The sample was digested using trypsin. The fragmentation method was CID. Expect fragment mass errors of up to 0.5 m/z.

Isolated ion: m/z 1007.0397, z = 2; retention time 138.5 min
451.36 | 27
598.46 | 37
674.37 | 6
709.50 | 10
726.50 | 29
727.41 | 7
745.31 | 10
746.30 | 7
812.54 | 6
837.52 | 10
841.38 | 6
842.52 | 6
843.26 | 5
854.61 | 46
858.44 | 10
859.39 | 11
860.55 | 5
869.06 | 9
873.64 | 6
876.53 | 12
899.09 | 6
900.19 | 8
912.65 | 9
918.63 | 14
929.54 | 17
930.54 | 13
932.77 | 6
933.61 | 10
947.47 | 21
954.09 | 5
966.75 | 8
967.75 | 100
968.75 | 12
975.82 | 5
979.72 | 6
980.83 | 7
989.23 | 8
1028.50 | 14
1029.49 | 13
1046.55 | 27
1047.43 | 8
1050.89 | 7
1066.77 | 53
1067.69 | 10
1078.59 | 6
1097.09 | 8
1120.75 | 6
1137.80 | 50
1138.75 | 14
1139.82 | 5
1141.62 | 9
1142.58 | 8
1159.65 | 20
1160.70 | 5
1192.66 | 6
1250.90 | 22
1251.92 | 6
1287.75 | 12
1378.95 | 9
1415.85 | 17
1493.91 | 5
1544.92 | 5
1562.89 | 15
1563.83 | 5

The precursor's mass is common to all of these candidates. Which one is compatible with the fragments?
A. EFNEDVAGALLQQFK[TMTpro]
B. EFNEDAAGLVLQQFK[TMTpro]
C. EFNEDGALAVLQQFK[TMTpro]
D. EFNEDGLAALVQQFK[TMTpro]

EFNEDGALAVLQQFK[TMTpro] (C). b and y ion matches: 14 for A, 15 for B, 18 for C and 15 for D.

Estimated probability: 99%
Fragment matches: y5 = 967.75 | y6 = 1066.77 | y7 = 1137.80 | y4 = 854.61 | y2 = 598.46 | y3 = 726.50 | y1 = 451.36 | b10 = 1046.55 | y8 = 1250.90 | b9 = 947.47 | b11 = 1159.65 | b9-H2O = 929.54 | b13 = 1415.85 | b14 = 1562.89 | b10-H2O = 1028.50 | y7+i = 1138.75 | b9-H2O+i = 930.54 | b12 = 1287.75 | y5+i = 968.75 | b8 = 876.53 | b8-NH3 = 859.39 | y4-NH3 = 837.52 | y3-NH3 = 709.50 | b7-H2O = 745.31 | y6+i = 1067.69 | b8-H2O = 858.44 | y14-H2O^2 = 933.61 | y13^2 = 869.06 | b11-H2O = 1141.62 | y10 = 1378.95 | b10+i = 1047.43 | y3+i = 727.41 | b6-H2O = 674.37 | y7-NH3 = 1120.75 | y8+i = 1251.92 | b11+i = 1160.70 | b14-H2O = 1544.92 | b14+i = 1563.83 | y11 = 1493.91 | b8-NH3+i = 860.55